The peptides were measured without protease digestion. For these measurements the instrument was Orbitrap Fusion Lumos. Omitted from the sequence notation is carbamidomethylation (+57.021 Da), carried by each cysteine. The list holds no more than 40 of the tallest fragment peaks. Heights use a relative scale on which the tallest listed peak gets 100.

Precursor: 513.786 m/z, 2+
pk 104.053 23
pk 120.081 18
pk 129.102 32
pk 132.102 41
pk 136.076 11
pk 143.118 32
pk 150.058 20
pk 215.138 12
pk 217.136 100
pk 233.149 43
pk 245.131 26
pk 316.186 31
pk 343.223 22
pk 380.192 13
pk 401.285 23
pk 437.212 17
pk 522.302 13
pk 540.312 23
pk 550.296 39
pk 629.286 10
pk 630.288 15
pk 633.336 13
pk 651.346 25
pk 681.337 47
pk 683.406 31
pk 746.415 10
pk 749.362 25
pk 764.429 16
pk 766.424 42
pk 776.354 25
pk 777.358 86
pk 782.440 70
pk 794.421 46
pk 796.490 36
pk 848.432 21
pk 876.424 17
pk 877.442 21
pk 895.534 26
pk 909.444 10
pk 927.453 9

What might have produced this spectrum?
MLLEHGITL
Confidence in the match: 99%
Other possibilities: none close

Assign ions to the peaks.
217.136,a2
782.440,y7
681.337,b6
794.421,b7
233.149,y2
766.424,a7
132.102,y1
245.131,b2
651.346,y6-H2O
104.053,imm. M
540.312,y5
437.212,int(LEHG)
764.429,y7-H2O
380.192,int(LEH)
522.302,y5-H2O
215.138,y2-H2O

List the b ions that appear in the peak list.
b2, b6 and b7.

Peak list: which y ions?
y1, y2, y5 and y7.